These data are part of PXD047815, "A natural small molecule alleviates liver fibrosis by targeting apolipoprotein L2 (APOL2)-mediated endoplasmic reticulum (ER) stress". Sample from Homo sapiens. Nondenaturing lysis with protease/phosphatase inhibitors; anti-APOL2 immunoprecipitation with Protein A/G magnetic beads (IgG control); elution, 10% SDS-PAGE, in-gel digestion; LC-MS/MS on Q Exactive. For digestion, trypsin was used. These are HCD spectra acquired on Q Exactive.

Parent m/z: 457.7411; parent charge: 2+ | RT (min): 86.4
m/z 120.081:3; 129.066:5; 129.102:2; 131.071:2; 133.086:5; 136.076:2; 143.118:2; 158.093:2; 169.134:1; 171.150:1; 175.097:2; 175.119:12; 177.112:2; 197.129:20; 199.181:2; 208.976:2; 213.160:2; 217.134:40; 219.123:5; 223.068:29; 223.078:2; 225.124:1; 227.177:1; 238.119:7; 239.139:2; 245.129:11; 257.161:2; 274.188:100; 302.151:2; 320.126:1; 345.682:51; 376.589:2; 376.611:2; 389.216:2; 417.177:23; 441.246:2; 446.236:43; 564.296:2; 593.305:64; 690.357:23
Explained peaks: 175.119 y1+; 274.188 y2+; 389.216 y3+; 446.236 y4+; 593.305 y5+; 690.357 y6+; 345.682 y6++; 225.124 b2+; 158.093 y1-NH3+; 257.161 y2-NH3+; 197.129 a2+; 217.134 PF-CO internal; 245.129 PF internal; 302.151 PFG internal; 320.126 FGD internal; 417.177 PFGD internal; 120.081 immonium F
Likeliest peptide: [-17.0265]-QIPFGDVR [almost certain]
Mass error: +2.1 ppm | Explained intensity: 83% | Cleavages seen: 6 of 7 | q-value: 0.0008 | Protein: RNA-binding protein FXR2 (FXR2, P51116) | Location: 51-58